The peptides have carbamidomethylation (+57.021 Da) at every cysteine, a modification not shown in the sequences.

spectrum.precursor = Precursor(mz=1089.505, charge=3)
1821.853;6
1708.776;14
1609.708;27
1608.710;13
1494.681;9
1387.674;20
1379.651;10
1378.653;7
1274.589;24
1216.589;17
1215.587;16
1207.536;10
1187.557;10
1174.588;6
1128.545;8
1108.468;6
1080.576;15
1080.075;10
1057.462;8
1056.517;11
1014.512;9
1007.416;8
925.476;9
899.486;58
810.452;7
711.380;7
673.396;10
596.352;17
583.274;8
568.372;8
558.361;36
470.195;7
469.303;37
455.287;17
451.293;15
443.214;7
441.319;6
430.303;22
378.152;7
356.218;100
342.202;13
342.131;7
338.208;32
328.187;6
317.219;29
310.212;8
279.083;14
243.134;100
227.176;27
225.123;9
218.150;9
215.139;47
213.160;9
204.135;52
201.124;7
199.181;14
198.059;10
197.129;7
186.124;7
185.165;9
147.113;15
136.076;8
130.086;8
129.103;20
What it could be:
1) MM(+15.99)VDKDGDVTVTNDGATILSMMDVDHQIAK - 65%
2) M(+15.99)MVDKDGDVTVTNDGATILSMMDVDHQIAK - 35%
These differ only in where the modification sits.
Organism: Homo sapiens; Observed mass: 3265.493 Da
Ion assignments, taking the likeliest candidate: {"y11": 1274.59, "y12": 1387.67, "y1-H2O": 129.10, "y5": 596.35, "y1": 147.11, "b2": 279.08, "y9": 1056.52, "b11": 1207.54, "y10": 1187.56, "y8": 925.48, "y2": 218.15, "b9": 1007.42, "y1-NH3": 130.09, "y7": 810.45, "y2-NH3": 201.12, "y6": 711.38, "b3": 378.15, "b10": 1108.47}

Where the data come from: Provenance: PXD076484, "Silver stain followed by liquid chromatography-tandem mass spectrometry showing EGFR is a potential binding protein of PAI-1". The biological material was derived from Homo sapiens. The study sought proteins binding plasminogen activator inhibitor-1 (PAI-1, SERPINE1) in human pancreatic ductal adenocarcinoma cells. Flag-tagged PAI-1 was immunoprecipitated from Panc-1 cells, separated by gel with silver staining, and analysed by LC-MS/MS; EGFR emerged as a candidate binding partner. The proteins underwent trypsin digestion. Instrument and fragmentation method: Q Exactive Plus, HCD.